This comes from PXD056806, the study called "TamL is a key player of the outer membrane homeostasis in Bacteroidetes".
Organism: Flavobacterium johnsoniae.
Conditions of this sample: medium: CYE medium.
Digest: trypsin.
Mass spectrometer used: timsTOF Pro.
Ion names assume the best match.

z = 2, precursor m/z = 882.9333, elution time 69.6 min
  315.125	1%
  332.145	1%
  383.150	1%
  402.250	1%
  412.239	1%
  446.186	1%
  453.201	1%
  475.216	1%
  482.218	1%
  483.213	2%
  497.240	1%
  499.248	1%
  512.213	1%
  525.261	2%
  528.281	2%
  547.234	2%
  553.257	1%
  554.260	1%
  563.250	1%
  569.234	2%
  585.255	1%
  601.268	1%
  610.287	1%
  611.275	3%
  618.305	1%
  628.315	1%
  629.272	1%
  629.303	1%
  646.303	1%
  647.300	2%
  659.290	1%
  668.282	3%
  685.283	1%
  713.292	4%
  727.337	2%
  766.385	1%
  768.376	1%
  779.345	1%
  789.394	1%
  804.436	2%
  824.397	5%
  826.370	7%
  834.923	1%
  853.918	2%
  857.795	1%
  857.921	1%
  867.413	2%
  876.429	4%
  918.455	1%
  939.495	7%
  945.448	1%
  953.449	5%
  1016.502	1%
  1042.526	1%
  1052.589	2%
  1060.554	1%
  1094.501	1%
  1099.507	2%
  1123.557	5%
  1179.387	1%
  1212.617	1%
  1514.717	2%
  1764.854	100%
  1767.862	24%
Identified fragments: {"y4+": 528.281, "y8+": 939.495, "y9+": 1052.589, "y10+": 1212.617, "y13+": 1514.717, "b4+": 482.218, "b5+": 553.257, "b6+": 713.292, "b7+": 826.370, "b8-H2O++": 453.201, "b11-H2O++": 610.287, "b13-H2O++": 727.337, "a5+": 525.261, "precursor+": 1764.854}
Candidate: HIC[Carbamidomethyl]AAC[Carbamidomethyl]IPSNISFFK
Match probability: 90%
Calculated mass: 1763.8487 Da; Intensity explained: 56%; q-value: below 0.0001; Protein match: Sulphur transport domain-containing protein (SAMN05444388_102453, A0A1M5JBU0); Location: 43-57; Species: Flavobacterium johnsoniae; Precursor neutral mass: 1763.852 Da; Residues the ladder does not order: H1-I2, C3-A4, P8-I11, S12-K15